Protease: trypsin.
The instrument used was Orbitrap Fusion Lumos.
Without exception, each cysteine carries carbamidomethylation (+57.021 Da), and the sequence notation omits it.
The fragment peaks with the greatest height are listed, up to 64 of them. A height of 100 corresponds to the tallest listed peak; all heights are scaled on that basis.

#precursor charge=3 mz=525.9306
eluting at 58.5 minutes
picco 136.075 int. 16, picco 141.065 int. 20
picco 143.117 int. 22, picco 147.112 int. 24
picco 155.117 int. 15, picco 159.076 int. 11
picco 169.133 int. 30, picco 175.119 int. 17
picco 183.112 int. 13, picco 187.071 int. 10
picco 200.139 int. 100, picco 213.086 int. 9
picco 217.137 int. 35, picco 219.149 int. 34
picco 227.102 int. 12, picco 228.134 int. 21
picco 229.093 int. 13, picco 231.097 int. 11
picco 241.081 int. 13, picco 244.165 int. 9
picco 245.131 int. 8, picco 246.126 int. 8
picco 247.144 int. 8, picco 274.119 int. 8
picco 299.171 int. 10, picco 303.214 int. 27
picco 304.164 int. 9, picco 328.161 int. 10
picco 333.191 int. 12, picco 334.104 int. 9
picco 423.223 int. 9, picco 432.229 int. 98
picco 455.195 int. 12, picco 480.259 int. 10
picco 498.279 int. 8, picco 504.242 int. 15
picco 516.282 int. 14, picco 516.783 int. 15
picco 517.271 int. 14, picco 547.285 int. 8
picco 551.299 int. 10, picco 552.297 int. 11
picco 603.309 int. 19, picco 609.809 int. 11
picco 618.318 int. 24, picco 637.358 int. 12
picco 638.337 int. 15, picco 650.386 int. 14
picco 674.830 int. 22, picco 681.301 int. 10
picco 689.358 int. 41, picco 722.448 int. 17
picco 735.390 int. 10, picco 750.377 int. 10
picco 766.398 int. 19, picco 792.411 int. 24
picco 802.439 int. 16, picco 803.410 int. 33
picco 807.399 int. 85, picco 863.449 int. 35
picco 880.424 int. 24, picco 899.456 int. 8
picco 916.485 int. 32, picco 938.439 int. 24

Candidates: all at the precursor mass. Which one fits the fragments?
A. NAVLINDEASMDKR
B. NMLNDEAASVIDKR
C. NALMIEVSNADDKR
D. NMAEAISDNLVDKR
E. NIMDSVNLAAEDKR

Choose E, NIMDSVNLAAEDKR.

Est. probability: 99%
Peaks accounted for: 175.119 is y1, 200.139 is a2, 228.134 is b2, 299.171 is int(NLA), 303.214 is y2, 334.104 is int(MDS), 547.285 is y4, 618.318 is y5, 674.830 is y12²⁺, 689.358 is y6, 802.439 is y7, 899.456 is y8-NH3, 916.485 is y8